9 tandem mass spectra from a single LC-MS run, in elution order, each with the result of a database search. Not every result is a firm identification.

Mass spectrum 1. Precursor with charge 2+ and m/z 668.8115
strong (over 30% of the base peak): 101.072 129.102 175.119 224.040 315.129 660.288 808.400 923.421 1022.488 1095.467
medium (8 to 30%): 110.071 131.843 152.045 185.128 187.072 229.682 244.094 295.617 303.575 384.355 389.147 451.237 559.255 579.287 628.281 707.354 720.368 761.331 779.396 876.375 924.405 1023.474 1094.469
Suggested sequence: ADQVDTQQLM[Dioxidation]R (prob. 85%)
Monoisotopic mass: 1335.6089 Da
Annotated peaks: {"imm(Q)": 101.07, "y1": 175.12, "b2": 187.07, "b3": 315.13, "y3": 451.24, "y4": 579.29, "precursor-NH3^2": 660.29, "y5": 707.35, "y6": 808.40, "y7": 923.42, "y8": 1022.49}

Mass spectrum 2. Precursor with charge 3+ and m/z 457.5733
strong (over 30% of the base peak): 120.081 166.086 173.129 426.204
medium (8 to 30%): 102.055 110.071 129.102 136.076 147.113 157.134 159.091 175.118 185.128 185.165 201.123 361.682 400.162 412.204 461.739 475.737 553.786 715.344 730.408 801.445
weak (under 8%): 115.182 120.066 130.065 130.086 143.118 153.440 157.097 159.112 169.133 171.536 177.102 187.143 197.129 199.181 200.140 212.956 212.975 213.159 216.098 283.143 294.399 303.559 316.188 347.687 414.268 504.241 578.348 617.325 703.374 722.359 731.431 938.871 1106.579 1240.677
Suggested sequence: LREEGHEVVGVF (prob. 75%)
Annotated peaks: {"imm(E)": 102.06, "imm(H)": 110.07, "imm(F)": 120.08, "VG-CO internal": 129.10, "VG internal": 157.10, "y1": 166.09, "b6^2": 361.68, "b7^2": 426.20, "b8^2": 475.74, "b10^2": 553.79, "b6": 722.36}

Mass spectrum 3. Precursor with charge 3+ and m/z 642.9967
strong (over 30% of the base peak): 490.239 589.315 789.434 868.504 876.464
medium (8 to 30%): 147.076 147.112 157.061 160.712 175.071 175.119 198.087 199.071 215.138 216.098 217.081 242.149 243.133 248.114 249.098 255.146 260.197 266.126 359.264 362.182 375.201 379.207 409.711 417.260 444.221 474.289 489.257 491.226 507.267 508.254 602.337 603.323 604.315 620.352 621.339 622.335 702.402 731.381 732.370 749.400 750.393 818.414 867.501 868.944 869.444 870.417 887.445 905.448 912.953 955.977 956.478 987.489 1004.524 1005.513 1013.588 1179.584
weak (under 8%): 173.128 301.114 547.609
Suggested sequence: QHLQIQ[Deamidated]SSQSSLDDVIK (prob. 85%) / QHLQ[Deamidated]IQSSQSSLDDVIK (prob. 5%)
Monoisotopic mass: 1925.9694 Da
Annotated peaks, taking the likeliest candidate: {"SS-CO internal": 147.08, "y1": 147.11, "SS-H2O internal": 157.06, "SS internal": 175.07, "SQ-H2O internal": 198.09, "Q[Deamidated]S-H2O internal": 199.07, "IQ[Deamidated]-CO internal": 215.14, "SQ internal": 216.10, "Q[Deamidated]S internal": 217.08, "LQ internal": 242.15, "IQ[Deamidated] internal": 243.13, "b2-H2O": 248.11, "b2-NH3": 249.10, "y2": 260.20, "b2": 266.13, "y3": 359.26, "b3-NH3": 362.18, "b6^2": 375.20, "b3": 379.21, "b7-H2O^2": 409.71, "y4": 474.29, "b4-H2O": 489.26, "b4-NH3": 490.24, "b4": 507.27, "y5": 589.32, "b5-H2O": 602.34, "b5-NH3": 603.32, "b5": 620.35, "y6": 702.40, "b6-H2O": 731.38, "b6-NH3": 732.37, "b6": 749.40, "y7": 789.43, "b7-H2O": 818.41, "y8": 876.46, "b8-H2O": 905.45, "y9-NH3": 987.49, "y9": 1004.52}

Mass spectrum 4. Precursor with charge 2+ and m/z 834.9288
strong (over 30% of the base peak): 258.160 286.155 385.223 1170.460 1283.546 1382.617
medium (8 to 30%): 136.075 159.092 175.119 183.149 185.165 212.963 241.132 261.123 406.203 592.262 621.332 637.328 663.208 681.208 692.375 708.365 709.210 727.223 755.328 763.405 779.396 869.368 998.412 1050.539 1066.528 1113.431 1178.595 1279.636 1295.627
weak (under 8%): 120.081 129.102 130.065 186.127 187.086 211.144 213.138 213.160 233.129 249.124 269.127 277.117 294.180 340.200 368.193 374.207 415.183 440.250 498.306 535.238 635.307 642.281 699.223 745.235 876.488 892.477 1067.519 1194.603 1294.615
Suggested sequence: YP[Oxidation]ITQC[Propionamide]LAAPSVYR (prob. 35%)
Annotated peaks: {"imm(Y)": 136.08, "y1": 175.12, "a2": 249.12, "b2": 277.12, "y5": 621.33, "y6": 692.38, "y7": 763.41, "y8": 876.49, "y9": 1050.54, "y10": 1178.60, "y11": 1279.64}

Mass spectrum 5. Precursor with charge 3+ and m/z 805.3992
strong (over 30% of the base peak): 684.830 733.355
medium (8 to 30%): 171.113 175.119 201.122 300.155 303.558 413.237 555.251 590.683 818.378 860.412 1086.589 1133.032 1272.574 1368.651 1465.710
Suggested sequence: VAEIVYSWPPPEEVHSQGGGFK isolated at M+1 (prob. 60%)
Annotated peaks: {"b2": 171.11, "b3": 300.16, "b4": 413.24, "y13^2": 684.83, "y14^2": 733.36, "y13": 1368.65, "y14": 1465.71}

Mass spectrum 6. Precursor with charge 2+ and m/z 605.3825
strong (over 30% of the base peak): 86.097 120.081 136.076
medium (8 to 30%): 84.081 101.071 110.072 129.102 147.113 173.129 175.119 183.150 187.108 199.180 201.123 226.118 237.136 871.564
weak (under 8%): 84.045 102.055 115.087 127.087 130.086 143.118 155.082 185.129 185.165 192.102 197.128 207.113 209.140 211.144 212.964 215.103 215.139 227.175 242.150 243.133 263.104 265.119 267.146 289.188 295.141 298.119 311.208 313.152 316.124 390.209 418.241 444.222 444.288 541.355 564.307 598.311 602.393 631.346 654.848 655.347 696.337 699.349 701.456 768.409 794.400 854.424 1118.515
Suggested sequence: AGPIGLVSLLAAK (prob. 99%)
Monoisotopic mass: 1208.7493 Da
Annotated peaks: {"imm(K-NH3)": 84.08, "imm(L/I)": 86.10, "a2": 101.07, "y1-H2O": 129.10, "y1-NH3": 130.09, "y1": 147.11, "y2-NH3": 201.12, "b3": 226.12, "y3": 289.19, "y11^2": 541.36, "y6": 602.39, "y7": 701.46, "y9": 871.56}

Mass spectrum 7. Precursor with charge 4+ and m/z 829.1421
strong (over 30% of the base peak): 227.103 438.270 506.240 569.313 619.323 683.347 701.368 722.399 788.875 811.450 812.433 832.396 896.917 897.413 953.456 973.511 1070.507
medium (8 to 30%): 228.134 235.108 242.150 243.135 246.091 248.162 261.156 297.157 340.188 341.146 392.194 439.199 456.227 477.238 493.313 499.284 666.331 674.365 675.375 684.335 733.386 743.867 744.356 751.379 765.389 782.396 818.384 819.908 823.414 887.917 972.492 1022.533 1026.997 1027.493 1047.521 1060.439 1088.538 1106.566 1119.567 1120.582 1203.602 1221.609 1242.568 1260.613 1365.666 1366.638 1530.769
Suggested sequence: SQEGESIAEEISFLESPNPENKDYEELTK isolated at M+1 (prob. 90%)
Monoisotopic mass: 3311.5205 Da
Annotated peaks: {"y2": 248.16, "NPE internal": 341.15, "EISF internal": 477.24, "y5": 619.32, "y6": 782.40, "y13^2": 788.88, "y14^2": 832.40, "y15-H2O^2": 887.92, "y15^2": 896.92, "y7": 897.41, "y16^2": 953.46, "y17^2": 1027.00, "y17^2+i": 1027.49, "b10": 1060.44, "y18^2": 1070.51, "b12-H2O": 1242.57, "y11": 1365.67}

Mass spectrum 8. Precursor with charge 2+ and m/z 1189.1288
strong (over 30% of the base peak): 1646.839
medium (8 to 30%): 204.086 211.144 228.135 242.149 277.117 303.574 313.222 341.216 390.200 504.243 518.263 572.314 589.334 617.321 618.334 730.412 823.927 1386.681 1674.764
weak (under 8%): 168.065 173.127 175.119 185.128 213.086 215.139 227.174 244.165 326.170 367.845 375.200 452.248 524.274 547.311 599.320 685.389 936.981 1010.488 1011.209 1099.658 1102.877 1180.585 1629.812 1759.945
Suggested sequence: IAGVFEIPPSEILYC[Propionamide]TLNTPK isolated at M+1 (prob. 90%)
Monoisotopic mass: 2375.2447 Da
Annotated peaks: {"b2": 185.13, "IP internal": 211.14, "TL internal": 215.14, "IL internal": 227.17, "LN internal": 228.14, "b3": 242.15, "y2": 244.17, "FE internal": 277.12, "a4": 313.22, "b4": 341.22, "AGVF internal": 375.20, "FEI internal": 390.20, "a6": 589.33, "b6-H2O": 599.32, "b6": 617.32, "b7": 730.41, "y14^2": 823.93, "y8": 1010.49, "y14-NH3": 1629.81, "y14": 1646.84}

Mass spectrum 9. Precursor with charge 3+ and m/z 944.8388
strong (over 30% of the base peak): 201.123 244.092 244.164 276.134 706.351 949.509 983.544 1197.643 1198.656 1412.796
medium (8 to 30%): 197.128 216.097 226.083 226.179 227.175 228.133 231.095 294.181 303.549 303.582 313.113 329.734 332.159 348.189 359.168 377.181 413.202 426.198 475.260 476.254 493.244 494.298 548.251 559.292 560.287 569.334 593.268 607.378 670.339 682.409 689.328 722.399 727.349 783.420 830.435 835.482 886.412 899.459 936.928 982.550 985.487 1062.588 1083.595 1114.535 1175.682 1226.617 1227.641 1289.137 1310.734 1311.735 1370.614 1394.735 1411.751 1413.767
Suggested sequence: NESIDVEVVQLISTEILPYANFIPK isolated at M+1 (prob. 85%)
Monoisotopic mass: 2830.5004 Da
Annotated peaks: {"a2": 216.10, "b2-H2O": 226.08, "b2": 244.09, "y2": 244.16, "b3-H2O": 313.11, "PYA internal": 332.16, "b4-H2O": 426.20, "y8^2": 475.26, "PYANF internal": 593.27, "PYANFI internal": 706.35, "b8": 886.41, "y8": 949.51, "b9": 985.49, "y9": 1062.59, "y10": 1175.68, "b11": 1226.62}

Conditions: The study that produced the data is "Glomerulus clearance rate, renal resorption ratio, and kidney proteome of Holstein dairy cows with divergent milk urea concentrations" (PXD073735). Source organism: Bos taurus. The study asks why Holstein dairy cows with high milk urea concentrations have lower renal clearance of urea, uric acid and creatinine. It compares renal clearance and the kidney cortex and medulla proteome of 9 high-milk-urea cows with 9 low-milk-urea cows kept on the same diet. Recorded for this sample: strain: German Holstein; material: kidney cortex and medulla; medium: total mixed ration, 15% crude protein. The peptides result from digestion with trypsin. The data come from Q Exactive HF.